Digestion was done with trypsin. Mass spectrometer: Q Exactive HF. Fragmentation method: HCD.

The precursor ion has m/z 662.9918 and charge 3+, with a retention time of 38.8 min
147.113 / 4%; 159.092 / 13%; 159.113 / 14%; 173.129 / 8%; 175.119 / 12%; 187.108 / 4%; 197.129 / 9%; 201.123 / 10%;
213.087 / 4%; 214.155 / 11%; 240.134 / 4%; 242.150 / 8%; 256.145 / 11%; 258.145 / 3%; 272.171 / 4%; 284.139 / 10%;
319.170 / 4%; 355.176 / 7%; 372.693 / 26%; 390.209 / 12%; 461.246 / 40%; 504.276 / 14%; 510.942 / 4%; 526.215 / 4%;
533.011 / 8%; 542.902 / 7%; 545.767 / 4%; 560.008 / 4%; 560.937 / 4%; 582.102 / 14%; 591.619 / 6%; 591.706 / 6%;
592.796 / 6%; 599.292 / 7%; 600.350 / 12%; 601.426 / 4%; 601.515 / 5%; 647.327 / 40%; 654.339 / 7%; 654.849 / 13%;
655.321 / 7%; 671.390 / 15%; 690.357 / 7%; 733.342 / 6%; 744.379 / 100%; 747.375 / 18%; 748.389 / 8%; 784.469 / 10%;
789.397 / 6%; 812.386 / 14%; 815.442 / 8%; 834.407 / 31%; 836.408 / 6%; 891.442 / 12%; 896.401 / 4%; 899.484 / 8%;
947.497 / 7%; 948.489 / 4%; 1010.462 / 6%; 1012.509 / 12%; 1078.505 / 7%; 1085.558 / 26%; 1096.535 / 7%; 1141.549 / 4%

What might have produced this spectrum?
EKGISYETSTFPWAASGR (prob. 99%)

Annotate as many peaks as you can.
mz,ion
159.092,Imm-W
173.129,internal IS-CO
175.119,y1
201.123,internal IS
240.134,b2-H2O
256.145,internal PW-CO
258.145,b2
284.139,internal PW
319.170,y3
355.176,internal PWA
372.693,y7 2+
390.209,y4
461.246,y5
647.327,y6
655.321,y12 2+
744.379,y7
891.442,y8
1078.505,b10-H2O

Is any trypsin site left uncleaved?
The peptide has 1, after K2.

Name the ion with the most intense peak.
The m/z 744.379 peak is y7, meaning the last 7 residues (PWAASGR), charge 1+.